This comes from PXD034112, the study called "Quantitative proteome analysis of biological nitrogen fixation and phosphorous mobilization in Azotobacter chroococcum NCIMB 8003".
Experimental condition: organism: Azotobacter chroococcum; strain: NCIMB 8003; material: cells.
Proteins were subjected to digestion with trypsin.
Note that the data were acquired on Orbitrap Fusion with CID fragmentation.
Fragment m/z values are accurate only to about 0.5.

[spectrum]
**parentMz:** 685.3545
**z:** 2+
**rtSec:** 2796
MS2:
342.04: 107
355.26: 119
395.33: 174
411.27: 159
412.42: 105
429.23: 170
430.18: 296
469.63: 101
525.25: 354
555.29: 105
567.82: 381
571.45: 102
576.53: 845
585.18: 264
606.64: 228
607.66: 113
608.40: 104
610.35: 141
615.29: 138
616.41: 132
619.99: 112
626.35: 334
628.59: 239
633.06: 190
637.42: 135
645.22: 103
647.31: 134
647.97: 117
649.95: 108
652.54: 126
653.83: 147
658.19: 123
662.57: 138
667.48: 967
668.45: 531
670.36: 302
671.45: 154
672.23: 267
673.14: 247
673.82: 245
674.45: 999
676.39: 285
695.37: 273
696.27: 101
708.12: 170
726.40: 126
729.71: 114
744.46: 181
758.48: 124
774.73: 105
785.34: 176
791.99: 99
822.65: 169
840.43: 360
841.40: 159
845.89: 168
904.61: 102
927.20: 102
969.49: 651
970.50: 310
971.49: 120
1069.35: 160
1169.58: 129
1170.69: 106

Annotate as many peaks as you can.
mz,ion
411.27,y3
525.25,y4
626.35,y5
840.43,y7
969.49,y8
1169.58,y10
744.46,b7
726.40,b7-H2O
676.39,precursor-H2O 2+
841.40,y7 isotope
970.50,y8 isotope
1170.69,y10 isotope

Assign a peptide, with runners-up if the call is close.
LSTVEDVTNYTK
Reliability: 99%